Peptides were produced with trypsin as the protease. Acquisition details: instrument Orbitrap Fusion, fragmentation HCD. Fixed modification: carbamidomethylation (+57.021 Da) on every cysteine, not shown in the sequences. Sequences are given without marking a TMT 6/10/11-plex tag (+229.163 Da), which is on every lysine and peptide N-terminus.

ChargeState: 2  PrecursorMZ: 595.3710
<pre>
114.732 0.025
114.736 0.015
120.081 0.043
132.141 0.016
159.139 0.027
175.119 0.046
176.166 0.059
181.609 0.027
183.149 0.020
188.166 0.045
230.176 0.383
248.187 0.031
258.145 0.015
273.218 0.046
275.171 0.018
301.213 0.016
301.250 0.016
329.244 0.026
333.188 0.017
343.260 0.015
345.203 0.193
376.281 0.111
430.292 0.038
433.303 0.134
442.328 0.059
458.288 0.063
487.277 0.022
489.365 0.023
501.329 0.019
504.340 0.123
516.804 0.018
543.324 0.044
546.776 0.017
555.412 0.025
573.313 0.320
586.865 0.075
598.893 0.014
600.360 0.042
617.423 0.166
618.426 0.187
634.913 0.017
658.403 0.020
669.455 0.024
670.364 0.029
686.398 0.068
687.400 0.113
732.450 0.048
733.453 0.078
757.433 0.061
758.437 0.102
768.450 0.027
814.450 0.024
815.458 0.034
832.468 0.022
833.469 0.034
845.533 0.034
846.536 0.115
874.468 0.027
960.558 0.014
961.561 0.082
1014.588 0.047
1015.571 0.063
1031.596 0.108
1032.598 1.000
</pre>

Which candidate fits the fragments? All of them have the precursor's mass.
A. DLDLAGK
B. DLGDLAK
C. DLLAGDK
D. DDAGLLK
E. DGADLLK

Pick A, DLDLAGK.

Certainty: 99%
Peak labels:
345.203: b1
376.281: y1
430.292: a2
433.303: y2
458.288: b2
504.340: y3
573.313: b3
586.865: parent-NH3 2+
617.423: y4
658.403: a4
686.398: b4
732.450: y5
757.433: b5
814.450: b6
845.533: y6